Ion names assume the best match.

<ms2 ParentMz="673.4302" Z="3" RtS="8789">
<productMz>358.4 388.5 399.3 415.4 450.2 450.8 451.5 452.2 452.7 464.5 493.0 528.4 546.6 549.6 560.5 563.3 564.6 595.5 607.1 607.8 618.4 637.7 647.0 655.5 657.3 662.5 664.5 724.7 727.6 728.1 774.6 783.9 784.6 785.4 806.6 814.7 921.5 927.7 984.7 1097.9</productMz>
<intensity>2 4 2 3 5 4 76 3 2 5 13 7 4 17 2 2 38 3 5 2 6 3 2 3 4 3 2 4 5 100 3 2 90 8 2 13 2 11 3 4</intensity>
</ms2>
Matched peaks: 451.5 (y1); 564.6 (y2); 806.6 (y4); 921.5 (y5); 618.4 (b3); 814.7 (b5); 927.7 (b6); 464.5 (b6^2); 984.7 (b7); 493.0 (b7^2); 1097.9 (b8); 549.6 (b8^2); 607.1 (b9^2); 728.1 (b11^2); 784.6 (b12^2); 662.5 (b10-H2O^2)
Ranking:
#1 [TMTpro]-ISLPVIGLDELLK[TMTpro] (confident)
PTMs: a TMTpro tag on the N-terminus and a TMTpro tag on K13
Precursor error: +0.2 ppm
Intensity explained: 83%
Protein match: Sarcoplasmic/endoplasmic reticulum calcium ATPase 1 (Atp2a1, Q8R429)
Species: Mus musculus
Neutral mass: 2017.269 Da

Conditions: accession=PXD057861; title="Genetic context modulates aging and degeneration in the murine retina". organism=Mus musculus. The sample: material: retina; mixed conditions: nine mouse strains at 4, 12 and 18 months, both sexes, plus pooled carrier channel. Digestion was done with trypsin. Recorded with CID fragmentation (instrument: Orbitrap Eclipse). Low-resolution MS/MS; allow 0.5 m/z on fragment masses.